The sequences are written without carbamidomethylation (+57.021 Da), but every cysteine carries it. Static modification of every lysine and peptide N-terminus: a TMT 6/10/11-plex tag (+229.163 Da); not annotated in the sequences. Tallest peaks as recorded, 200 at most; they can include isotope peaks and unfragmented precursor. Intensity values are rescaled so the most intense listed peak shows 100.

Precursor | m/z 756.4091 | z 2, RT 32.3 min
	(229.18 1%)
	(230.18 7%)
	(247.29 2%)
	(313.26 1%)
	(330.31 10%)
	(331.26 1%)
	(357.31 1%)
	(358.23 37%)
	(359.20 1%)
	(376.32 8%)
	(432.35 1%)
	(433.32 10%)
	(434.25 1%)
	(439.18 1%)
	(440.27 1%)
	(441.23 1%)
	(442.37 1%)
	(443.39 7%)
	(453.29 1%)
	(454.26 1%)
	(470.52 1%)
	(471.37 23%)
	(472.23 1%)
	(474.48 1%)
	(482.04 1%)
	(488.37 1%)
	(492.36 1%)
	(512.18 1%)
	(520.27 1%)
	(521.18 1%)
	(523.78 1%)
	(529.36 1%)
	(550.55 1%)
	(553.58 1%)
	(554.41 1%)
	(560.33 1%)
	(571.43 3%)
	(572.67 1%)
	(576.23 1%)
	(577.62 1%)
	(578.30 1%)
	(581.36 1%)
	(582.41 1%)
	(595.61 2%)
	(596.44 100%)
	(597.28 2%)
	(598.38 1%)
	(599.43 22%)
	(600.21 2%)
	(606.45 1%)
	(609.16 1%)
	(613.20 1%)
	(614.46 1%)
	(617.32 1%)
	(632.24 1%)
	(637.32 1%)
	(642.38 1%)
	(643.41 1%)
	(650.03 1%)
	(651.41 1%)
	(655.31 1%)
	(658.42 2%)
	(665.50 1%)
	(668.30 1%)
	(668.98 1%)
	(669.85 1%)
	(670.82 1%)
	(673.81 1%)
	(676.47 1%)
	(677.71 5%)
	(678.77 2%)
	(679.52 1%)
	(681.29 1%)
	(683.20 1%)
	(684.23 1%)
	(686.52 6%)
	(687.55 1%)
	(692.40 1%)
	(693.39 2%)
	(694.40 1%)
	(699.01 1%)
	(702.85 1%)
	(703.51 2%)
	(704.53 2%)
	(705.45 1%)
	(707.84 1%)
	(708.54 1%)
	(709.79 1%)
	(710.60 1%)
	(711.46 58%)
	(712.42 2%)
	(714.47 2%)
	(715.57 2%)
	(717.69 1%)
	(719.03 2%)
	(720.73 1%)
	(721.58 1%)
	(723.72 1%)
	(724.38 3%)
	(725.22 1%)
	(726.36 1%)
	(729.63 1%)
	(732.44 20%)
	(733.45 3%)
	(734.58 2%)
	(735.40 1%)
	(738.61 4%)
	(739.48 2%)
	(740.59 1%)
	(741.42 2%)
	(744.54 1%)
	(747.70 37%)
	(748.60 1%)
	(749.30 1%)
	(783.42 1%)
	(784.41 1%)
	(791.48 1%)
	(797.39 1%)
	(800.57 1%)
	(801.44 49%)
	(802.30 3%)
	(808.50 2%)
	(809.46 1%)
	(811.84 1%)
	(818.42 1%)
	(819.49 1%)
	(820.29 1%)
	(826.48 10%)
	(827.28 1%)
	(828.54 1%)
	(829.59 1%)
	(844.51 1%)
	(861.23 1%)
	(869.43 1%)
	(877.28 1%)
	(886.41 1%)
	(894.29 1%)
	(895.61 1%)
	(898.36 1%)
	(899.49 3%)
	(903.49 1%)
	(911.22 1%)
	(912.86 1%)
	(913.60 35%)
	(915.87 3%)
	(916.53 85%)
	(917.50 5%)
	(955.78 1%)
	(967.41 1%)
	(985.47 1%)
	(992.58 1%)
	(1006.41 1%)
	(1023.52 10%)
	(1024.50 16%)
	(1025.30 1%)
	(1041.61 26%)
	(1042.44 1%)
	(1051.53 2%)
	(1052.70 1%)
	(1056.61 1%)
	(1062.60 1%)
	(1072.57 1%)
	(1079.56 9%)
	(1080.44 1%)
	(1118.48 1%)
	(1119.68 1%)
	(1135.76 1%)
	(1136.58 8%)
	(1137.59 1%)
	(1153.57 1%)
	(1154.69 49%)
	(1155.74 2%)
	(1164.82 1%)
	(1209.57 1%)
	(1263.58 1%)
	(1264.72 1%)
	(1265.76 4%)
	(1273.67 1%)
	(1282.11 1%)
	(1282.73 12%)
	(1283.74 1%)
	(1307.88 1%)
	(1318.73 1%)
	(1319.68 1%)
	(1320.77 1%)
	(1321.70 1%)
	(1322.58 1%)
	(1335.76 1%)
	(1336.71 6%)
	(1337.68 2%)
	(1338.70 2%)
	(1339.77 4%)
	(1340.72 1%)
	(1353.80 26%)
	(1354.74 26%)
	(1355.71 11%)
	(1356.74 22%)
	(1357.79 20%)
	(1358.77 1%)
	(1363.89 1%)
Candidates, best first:
1. QIQSDDYGK (prob. 0.99)
Calculated monoisotopic mass: 1510.8033 Da | Precursor mass error: +0.2 ppm | Cleavages seen: 8 of 8 | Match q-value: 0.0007 | Protein: Spectrin beta chain, non-erythrocytic 1 (SPTBN1, Q01082) | Taxon: Homo sapiens
Fragment annotation: 596.44 (y3+), 916.53 (b6+), 711.46 (y4+), 1154.69 (y8+), 801.44 (b5+), 747.70 (precursor-H2O++), 358.23 (b1+), 913.60 (y6+), 1041.61 (y7+), 471.37 (b2+), 599.43 (b3+), 1024.50 (y7-NH3+), 1023.52 (y7-H2O+), 826.48 (y5+), 433.32 (y2+), 330.31 (a1+), 1079.56 (b7+), 376.32 (y1+), 1136.58 (b8+), 443.39 (a2+), 686.52 (b4+), 917.50 (b6+ isotope), 899.49 (b6-NH3+), 571.43 (a3+), 802.30 (b5+ isotope), 808.50 (y5-H2O+), 597.28 (y3+ isotope), 712.42 (y4+ isotope), 1155.74 (y8+ isotope), 1137.59 (b8+ isotope), 687.55 (b4+ isotope), 1042.44 (y7+ isotope), 472.23 (b2+ isotope), 359.20 (b1+ isotope), 809.46 (y5-H2O+ isotope), 827.28 (y5+ isotope), 1080.44 (b7+ isotope), 434.25 (y2+ isotope)

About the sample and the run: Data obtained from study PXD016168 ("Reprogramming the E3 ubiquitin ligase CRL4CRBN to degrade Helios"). Organism(s): Homo sapiens. Recorded for this sample: run type: fraction series; strain: Jurkat; material: cells; health: T-cell acute lymphoblastic leukemia cell line; time: 4 hours; tmt channels: vehicle (DMSO) x3, ALV1 1 µM, ALV2 1 µM; fraction: 15. Proteolysis was carried out with trypsin. Instrument used: Orbitrap Fusion Lumos. Fragmentation used: CID. Fragments were measured at unit resolution, so match them within 0.5 m/z.